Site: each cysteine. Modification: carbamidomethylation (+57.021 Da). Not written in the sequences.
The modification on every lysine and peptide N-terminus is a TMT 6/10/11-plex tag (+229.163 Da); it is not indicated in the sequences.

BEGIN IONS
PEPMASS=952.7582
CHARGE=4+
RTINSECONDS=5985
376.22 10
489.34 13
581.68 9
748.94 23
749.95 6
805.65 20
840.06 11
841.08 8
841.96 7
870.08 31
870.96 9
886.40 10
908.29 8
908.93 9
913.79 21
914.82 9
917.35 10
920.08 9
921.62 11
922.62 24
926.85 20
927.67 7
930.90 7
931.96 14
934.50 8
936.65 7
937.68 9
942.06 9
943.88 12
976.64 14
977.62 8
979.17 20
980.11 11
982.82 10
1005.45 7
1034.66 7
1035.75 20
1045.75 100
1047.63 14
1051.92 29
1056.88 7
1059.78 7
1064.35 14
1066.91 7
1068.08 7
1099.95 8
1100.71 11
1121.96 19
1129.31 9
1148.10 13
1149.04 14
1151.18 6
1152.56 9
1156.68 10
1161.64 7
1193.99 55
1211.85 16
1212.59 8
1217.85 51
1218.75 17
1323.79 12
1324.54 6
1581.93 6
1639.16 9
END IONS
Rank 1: SE[Methyl]STFKNTEISFILGQEFDEVTADDRK
Match probability: 55%
Also possible: SESTFKNTE[Methyl]ISFILGQEFDEVTADDRK 30%
The site of the modification is ambiguous.
Interpreted peaks under the best match: 376.22: y1, 748.94: b9^2, 805.65: b10^2, 870.08: y13^2, 886.40: y21^3, 922.62: b12^2, 926.85: y14^2, 934.50: y6, 979.17: b13^2, 982.82: y15^2, 1005.45: y22^3, 1035.75: b14^2, 1047.63: y16-18^2, 1056.88: y16^2, 1064.35: b15^2, 1099.95: y17^2, 1152.56: b6, 1156.68: y18^2, 1323.79: b19^2, 1639.16: b25^2

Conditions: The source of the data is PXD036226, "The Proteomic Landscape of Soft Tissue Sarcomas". Source species: Homo sapiens. Conditions of this sample: material: formalin-fixed paraffin-embedded tumour tissue; clinical group: soft tissue sarcoma; mixed: 10 sarcoma patient samples plus pooled reference; fraction: high-pH fraction 05. Enzymatic digestion was performed using trypsin. Instrument: Orbitrap Fusion Lumos; fragmentation: CID. Low-resolution MS/MS; allow 0.5 m/z on fragment masses.